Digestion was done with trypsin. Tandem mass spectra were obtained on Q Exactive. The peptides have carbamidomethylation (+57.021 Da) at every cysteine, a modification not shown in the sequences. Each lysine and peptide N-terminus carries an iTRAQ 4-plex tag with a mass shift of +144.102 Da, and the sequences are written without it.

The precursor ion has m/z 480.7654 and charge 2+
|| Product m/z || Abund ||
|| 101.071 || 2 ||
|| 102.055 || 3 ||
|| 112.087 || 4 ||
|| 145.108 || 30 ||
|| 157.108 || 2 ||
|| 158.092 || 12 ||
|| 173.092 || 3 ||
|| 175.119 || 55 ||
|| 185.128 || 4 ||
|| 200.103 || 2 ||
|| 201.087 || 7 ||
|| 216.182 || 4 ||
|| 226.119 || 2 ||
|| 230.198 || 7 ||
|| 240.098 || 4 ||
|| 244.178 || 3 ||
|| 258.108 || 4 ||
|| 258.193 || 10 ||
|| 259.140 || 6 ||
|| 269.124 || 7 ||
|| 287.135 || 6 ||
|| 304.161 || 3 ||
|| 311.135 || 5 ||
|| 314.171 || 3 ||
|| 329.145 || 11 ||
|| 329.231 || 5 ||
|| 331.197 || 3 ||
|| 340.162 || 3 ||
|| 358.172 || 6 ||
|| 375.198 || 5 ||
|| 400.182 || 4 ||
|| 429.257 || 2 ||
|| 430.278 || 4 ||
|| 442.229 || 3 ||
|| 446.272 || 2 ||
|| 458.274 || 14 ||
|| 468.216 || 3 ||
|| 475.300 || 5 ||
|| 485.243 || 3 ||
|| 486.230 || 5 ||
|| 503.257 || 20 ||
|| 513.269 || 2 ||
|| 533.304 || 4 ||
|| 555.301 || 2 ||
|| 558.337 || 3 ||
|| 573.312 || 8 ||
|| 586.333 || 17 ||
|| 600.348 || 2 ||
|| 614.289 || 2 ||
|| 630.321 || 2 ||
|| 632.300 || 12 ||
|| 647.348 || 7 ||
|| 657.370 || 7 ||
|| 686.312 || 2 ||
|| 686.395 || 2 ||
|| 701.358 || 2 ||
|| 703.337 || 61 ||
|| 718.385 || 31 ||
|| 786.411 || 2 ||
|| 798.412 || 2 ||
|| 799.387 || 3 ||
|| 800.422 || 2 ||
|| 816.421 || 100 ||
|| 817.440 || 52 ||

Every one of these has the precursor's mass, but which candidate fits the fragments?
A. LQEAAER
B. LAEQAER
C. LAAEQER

Pick B, LAEQAER. Totals of matched b and y ions: 8 for A, 12 for B and 8 for C.

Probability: 0.99
Assigned peaks:
- 175.119: y1
- 304.161: y2
- 375.198: y3
- 503.257: y4
- 632.300: y5
- 703.337: y6
- 258.193: b1
- 329.231: b2
- 458.274: b3
- 586.333: b4
- 657.370: b5
- 786.411: b6
- 157.108: y1-H2O
- 158.092: y1-NH3
- 287.135: y2-NH3
- 358.172: y3-NH3
- 485.243: y4-H2O
- 486.230: y4-NH3
- 614.289: y5-H2O
- 686.312: y6-NH3
- 230.198: a1
- 430.278: a3
- 558.337: a4
- 173.092: internal AE-CO
- 200.103: internal QA
- 201.087: internal AE
- 240.098: internal EQ-H2O
- 258.108: internal EQ
- 311.135: internal AEQ-H2O
- 329.145: internal AEQ
- 400.182: internal AEQA
- 101.071: imm Q
- 102.055: imm E
- 112.087: imm R-NH3
- 145.108: whole tag